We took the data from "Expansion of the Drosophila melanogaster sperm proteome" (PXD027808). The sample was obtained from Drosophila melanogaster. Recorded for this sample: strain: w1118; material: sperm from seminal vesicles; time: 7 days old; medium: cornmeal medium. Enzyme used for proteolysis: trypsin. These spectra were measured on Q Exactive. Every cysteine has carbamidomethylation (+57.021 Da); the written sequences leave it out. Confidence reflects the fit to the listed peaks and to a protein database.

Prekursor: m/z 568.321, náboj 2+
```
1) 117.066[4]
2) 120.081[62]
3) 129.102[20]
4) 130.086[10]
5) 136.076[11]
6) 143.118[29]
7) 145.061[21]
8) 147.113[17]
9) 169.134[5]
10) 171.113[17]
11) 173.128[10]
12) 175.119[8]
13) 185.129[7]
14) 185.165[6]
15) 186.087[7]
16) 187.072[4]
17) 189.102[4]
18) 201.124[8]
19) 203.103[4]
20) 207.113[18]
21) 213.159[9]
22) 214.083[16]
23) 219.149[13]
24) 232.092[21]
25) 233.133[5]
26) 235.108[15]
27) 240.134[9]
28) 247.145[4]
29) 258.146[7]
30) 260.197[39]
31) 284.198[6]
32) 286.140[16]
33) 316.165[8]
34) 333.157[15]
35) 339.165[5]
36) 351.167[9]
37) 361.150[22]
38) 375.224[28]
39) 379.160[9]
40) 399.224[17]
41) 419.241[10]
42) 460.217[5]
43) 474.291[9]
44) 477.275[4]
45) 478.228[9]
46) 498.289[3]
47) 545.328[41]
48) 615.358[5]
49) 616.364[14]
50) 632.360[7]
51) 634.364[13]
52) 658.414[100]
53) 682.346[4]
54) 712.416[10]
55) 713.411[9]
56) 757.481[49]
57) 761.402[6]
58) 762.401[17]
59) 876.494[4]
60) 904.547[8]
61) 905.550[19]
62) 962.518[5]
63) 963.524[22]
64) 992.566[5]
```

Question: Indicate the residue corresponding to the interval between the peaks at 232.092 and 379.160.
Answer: The two peaks differ by 147.068; this matches phenylalanine (F), residue mass 147.068.

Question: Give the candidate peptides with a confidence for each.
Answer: SGSFVIAVDLK
Confidence: near certain

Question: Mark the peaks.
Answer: y1 147.113 | y2 260.197 | y3 375.224 | y4 474.291 | y5 545.328 | y6 658.414 | y7 757.481 | y8 904.547 | b2 145.061 | b3 232.092 | b4 379.160 | b5 478.228 | y1-H2O 129.102 | y1-NH3 130.086 | b3-H2O 214.083 | b4-H2O 361.150 | b5-H2O 460.217 | a2 117.066 | a4 351.167 | internal AV-CO 143.118 | internal AV 171.113 | internal IA 185.129 | internal VI-CO 185.165 | internal SF-CO 207.113 | internal VI 213.159 | internal FV-CO 219.149 | internal SF 235.108 | internal FV 247.145 | internal VIA 284.198 | internal AVD 286.140 | internal IAVD 399.224 | imm(F) 120.081

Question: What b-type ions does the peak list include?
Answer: b2, b3, b4 and b5.